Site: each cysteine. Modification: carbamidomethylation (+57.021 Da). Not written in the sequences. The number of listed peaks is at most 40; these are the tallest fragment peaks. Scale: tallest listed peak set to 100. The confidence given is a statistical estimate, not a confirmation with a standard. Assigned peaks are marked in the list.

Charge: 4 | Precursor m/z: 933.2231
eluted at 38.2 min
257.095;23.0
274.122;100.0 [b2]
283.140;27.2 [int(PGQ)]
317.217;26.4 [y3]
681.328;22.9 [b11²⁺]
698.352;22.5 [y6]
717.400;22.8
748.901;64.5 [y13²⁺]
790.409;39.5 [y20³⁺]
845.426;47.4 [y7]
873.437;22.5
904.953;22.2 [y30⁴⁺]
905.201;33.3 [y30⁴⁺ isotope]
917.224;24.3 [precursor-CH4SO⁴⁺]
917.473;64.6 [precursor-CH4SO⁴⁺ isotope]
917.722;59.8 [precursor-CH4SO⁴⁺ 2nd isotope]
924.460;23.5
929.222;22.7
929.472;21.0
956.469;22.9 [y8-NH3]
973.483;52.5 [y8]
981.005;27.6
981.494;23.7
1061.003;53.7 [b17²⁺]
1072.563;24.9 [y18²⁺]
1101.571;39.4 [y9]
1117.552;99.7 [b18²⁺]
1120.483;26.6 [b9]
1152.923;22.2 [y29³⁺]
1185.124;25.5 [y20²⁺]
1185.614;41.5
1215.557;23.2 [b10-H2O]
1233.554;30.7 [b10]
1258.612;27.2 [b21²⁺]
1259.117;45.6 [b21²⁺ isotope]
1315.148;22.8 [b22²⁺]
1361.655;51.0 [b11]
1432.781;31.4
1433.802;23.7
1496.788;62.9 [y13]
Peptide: LCYSSDHEKLKPQYLEELPGQLKQFSM[+15.9949]FLGK
Probability: 0.90
Runners-up: nothing close
Modified residues: oxidation on M27
Formula: C169H261N41O50S2
Calculated mass: 3728.8582 Da
Mass error: +1.4 ppm
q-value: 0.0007
Neutral mass: 3728.863 Da

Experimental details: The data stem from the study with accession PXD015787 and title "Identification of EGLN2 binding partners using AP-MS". Derived from Homo sapiens. Sample details: material: cell lysate GST pull-down; extract: GST affinity purification, tryptic peptides. Cleavage enzyme: trypsin. The spectra come from Q Exactive, and fragmentation was by HCD.